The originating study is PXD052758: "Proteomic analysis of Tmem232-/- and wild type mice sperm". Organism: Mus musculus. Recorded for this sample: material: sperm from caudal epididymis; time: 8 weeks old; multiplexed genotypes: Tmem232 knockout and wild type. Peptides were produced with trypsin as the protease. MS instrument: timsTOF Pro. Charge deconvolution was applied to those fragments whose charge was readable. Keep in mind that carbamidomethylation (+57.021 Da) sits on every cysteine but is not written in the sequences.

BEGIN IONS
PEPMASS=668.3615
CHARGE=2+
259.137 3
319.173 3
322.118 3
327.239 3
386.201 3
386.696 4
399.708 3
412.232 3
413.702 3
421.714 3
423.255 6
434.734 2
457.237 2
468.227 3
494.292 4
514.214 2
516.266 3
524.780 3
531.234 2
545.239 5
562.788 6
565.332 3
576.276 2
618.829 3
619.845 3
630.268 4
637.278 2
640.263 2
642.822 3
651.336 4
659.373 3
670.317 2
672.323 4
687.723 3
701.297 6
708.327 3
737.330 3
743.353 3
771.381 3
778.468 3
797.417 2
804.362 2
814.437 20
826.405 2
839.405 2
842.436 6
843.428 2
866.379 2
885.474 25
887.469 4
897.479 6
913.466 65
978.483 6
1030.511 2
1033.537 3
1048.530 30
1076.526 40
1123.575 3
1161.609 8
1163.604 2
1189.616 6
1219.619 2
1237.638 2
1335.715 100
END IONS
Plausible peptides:
1) VIQRNCAAYLK [possible, 50%]
2) VLQRNCAAYLK [possible, 50%]
Precursor neutral mass: 1334.708 Da
Peak annotations for the first candidate: 423.255 [y3 +YLK], 494.292 [y4 +A], 565.332 [y5 +A], 839.405 [y7 +NC], 1123.575 [y9 +QR], 618.829 [y10²⁺ +I], 771.381 [b6], 386.201 [b6²⁺], 842.436 [b7 +A], 421.714 [b7²⁺], 913.466 [b8 +A], 457.237 [b8²⁺], 1076.526 [b9 +Y], 1189.616 [b10 +L], 708.327 [y6-NH3], 978.483 [y8-NH3], 1219.619 [y10-NH3], 814.437 [a7], 885.474 [a8], 1048.530 [a9], 1161.609 [a10], 1335.715 [prec]